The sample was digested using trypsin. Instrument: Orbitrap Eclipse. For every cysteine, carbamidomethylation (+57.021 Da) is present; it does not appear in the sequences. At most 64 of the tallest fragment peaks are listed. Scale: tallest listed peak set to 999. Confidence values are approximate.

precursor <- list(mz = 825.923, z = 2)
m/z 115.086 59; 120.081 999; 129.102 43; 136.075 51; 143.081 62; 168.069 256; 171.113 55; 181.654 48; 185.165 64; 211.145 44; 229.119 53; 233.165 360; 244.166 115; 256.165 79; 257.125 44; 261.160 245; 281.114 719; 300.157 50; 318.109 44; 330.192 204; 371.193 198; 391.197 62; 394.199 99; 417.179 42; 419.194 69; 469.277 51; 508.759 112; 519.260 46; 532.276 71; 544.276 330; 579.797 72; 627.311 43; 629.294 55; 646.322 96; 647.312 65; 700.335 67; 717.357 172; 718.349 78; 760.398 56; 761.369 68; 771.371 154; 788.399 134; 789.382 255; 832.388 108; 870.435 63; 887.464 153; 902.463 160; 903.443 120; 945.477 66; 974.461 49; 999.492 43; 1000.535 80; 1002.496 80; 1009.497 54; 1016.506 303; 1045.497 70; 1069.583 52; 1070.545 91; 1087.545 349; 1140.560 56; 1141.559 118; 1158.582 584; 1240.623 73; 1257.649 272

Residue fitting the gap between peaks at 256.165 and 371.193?
A residue mass of 115.027, that of aspartate (D), matches the observed gap of 115.028.

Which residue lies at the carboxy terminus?
Aspartate, written D.

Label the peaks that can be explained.
281.114 y2 +FD | 394.199 y3 +L | 143.081 b2 +AA | 256.165 b3 +L | 371.193 b4 +D | 789.382 b8 | 902.463 b9 +L | 1016.506 b10 +N | 1087.545 b11 +A | 1158.582 b12 +A | 1257.649 b13 +V | 771.371 b8-H2O | 1140.560 b12-H2O | 1141.559 b12-NH3 | 1240.623 b13-NH3 | 115.086 a2 | 171.113 int. AV | 229.119 int. LD | 233.165 int. LF-CO | 257.125 int. NAA | 261.160 int. LF | 300.157 int. ALD | 391.197 int. YLN | 419.194 int. PTGY | 532.276 int. PTGYL | 646.322 int. PTGYLN | 120.081 imm(F) | 136.075 imm(Y)

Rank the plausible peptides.
* AALDPTGYLNAAVLFD (prob. 0.99)

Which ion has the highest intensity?
That's imm(F) at m/z 120.081, in other words the immonium ion of phenylalanine.

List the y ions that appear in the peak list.
y2 and y3.

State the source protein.
Possible oxidoreductase (Rv0161, O07406), residues 434 to 449.